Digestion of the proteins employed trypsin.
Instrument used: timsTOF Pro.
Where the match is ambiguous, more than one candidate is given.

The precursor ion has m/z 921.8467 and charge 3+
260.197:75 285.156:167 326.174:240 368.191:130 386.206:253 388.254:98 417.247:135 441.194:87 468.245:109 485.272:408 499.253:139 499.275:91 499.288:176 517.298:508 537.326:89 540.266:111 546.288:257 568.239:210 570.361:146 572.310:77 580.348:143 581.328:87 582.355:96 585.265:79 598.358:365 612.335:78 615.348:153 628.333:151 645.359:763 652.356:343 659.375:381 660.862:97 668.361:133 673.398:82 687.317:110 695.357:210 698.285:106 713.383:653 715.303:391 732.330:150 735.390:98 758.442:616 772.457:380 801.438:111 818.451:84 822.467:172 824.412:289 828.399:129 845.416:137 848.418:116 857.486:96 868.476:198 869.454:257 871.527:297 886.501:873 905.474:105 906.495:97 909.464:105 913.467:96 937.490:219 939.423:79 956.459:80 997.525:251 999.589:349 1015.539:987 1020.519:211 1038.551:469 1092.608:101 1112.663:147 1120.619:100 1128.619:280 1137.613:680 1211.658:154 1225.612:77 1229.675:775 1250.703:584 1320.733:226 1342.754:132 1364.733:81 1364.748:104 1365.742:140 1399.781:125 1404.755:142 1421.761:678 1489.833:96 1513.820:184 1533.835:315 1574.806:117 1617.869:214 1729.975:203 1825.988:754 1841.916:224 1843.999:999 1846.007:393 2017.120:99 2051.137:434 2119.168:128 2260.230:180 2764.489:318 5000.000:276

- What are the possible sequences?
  {"TLGNVIDPLDVINGITLEKLQEQLK": "90%"}

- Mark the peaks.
  y5 at 645.359 | b11 at 1137.613 | b14 at 1421.761 | b7 at 713.383 | y6 at 758.442 | b12 at 1250.703 | y4 at 517.298 | b10 at 1038.551 | b5 at 485.272 | b6 at 598.358 | b4 at 386.206 | IDP internal at 326.174 | b16-H2O at 1617.869 | b10-H2O at 1020.519 | y4-H2O at 499.288 | LGN internal at 285.156 | y10 2+ at 615.348 | y5-NH3 at 628.333 | a6 at 570.361 | b6-H2O at 580.348 | b14-NH3 at 1404.755 | b13 13C at 1365.742 | LQEQ internal at 499.253 | b4-H2O at 368.191 | b20 at 2119.168 | b5-NH3 at 468.245 | b13 at 1364.748 | y3 at 388.254 | b9-NH3 at 906.495 | b6-NH3 at 581.328 | y2 at 260.197
Probable second peptide in the scan: QLDNNFIQVLLEELR, 2+, precursor 922.51. Ions: y3 at 417.247 | y4 at 546.288 | b5 at 585.265 | y5 at 659.375 | b6 at 732.330 | y6 at 772.457 | b7 at 845.416 | y7 at 871.527 | y8 at 999.589 | y9 at 1112.663